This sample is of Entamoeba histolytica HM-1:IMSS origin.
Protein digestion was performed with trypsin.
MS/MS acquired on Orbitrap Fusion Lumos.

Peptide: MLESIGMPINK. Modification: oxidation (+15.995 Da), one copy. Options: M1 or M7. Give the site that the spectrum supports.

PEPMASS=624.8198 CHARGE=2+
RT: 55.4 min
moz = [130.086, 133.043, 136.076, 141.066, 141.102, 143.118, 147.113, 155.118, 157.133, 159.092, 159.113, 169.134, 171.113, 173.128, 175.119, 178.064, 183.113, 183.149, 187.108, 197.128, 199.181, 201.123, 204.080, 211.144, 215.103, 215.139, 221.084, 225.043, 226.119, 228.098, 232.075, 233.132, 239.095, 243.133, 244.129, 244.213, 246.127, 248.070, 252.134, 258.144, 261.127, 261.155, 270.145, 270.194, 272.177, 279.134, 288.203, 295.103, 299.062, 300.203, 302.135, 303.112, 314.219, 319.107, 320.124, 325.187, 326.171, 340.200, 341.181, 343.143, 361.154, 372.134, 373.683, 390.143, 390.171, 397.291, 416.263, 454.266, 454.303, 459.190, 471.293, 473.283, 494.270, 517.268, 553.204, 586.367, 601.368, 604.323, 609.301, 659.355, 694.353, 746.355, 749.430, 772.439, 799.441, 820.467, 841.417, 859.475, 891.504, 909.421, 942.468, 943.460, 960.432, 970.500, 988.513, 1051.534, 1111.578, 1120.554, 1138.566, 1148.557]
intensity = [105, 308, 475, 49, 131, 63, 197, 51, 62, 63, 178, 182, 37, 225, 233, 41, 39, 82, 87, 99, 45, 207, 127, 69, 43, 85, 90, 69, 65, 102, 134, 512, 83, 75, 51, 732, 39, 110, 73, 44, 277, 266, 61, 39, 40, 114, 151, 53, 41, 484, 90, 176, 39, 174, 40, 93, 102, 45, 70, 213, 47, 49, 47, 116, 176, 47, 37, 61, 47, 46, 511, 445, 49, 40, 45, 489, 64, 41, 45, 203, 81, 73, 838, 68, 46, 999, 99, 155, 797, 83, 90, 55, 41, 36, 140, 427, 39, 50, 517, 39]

Placement on M1 fits b(2) at 261.127, b(3) at 390.171 and y(6) at 659.355; placement on M7 does not. The modification is located at M1, i.e. M(+15.99)LESIGMPINK.

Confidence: 99%
What each peak is:
- y(1)-NH3, 130.086
- y(1), 147.113
- b(2)-CH4SO, 197.128
- a(2), 233.132
- y(2)-NH3, 244.129
- b(2), 261.127
- y(2), 261.155
- b(3)-CH4SO, 326.171
- b(3), 390.171
- y(4)-NH3, 454.266
- b(4)-H2O, 459.190
- y(4), 471.293
- y(6), 659.355
- y(7), 772.439
- y(8), 859.475
- y(9)-H2O, 970.500
- y(9), 988.513